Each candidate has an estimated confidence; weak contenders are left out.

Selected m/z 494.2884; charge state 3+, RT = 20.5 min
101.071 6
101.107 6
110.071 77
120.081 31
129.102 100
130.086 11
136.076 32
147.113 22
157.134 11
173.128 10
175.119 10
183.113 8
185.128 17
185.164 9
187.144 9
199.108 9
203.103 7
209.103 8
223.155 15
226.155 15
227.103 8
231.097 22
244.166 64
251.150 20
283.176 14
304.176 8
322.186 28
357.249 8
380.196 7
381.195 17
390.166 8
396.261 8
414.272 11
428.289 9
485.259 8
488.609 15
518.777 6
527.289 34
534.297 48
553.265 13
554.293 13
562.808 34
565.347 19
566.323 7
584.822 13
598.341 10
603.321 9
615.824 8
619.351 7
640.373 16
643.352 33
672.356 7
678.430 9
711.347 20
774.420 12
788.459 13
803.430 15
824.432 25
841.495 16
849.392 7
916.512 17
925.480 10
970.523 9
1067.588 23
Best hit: KALTPEYIHAIPK, 0.99
PTMs: none
Calculated mass: 1479.8449 Da
Mass error: -1.1 ppm
Bonds covered: 9 of 12
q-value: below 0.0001
Organism: Akkermansia muciniphila
Observed mass: 1479.843 Da
Order not shown by the fragments: K1-L3, P5-E6
Assignments: 129.102 is y1-H2O, 110.071 is Imm-H, 244.166 is y2, 534.297 is y9^2, 527.289 is b9^2, 562.808 is b10^2, 136.076 is Imm-Y, 322.186 is internal IHA, 1067.588 is y9, 147.113 is y1, 711.347 is internal PEYIHA, 251.150 is internal IH, 565.347 is y5, 916.512 is b8, 185.128 is internal AL, 841.495 is y7, 803.430 is b7, 488.609 is precursor-NH3^3, 226.155 is y2-H2O, 223.155 is internal IH-CO, 283.176 is y5^2, 584.822 is y10^2, 554.293 is b10-NH3^2, 157.134 is internal AL-CO, 414.272 is b4, 130.086 is y1-NH3, 428.289 is y4, 199.108 is internal TP, 678.430 is y6, 357.249 is y3, 390.166 is internal PEY, 227.103 is internal PE, 396.261 is b4-H2O, 183.113 is b2-NH3, 209.103 is internal HA, 619.351 is b11^2, 518.777 is b9-NH3^2, 101.107 is a1

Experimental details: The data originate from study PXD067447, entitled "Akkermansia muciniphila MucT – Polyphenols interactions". The sample was prepared from Akkermansia muciniphila ATCC BAA-835. Experimental condition: strain: MucT (ATCC BAA-835); material: cells; medium: basal medium; treatment: vehicle control; time: 12 h. The proteins were cleaved with trypsin. Fragmentation: HCD; instrument: Orbitrap Exploris 480.